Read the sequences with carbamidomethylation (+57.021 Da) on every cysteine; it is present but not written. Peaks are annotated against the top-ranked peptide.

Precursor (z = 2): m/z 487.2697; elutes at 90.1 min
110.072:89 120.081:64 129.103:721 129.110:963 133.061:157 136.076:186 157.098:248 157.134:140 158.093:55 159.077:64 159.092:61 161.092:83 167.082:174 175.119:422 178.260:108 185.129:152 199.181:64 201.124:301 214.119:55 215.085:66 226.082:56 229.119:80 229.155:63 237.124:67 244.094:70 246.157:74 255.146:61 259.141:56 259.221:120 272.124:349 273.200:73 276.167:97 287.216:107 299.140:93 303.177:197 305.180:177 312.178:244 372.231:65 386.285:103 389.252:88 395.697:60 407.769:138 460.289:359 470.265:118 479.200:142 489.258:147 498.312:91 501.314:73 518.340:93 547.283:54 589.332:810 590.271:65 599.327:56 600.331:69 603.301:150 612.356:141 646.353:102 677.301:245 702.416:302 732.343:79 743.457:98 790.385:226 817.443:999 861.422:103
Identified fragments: 175.119 y1, 276.167 y2, 389.252 y3, 460.289 y4, 589.332 y5, 702.416 y6, 817.443 y7, 157.098 b2, 272.124 b3, 158.093 y1-NH3, 259.141 y2-NH3, 129.103 a2, 157.134 internal AI-CO, 185.129 internal AI, 201.124 internal DI-CO, 229.119 internal DI
Putative IDs:
  GVDIEAITR [0.99]
Share of listed intensity explained: 47%
Order taken from the database: G1-V2

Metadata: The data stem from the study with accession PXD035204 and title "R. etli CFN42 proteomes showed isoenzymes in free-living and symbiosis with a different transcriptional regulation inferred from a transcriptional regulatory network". In terms of species, the sample is from Rhizobium etli CFN 42. Conditions of this sample: strain: CFN42; material: free-living cells; setting: free-living culture; time: 6 h growth; medium: minimal medium with ammonium chloride and succinate. The proteins underwent trypsin digestion. Fragment spectra were generated by HCD and measured on LTQ.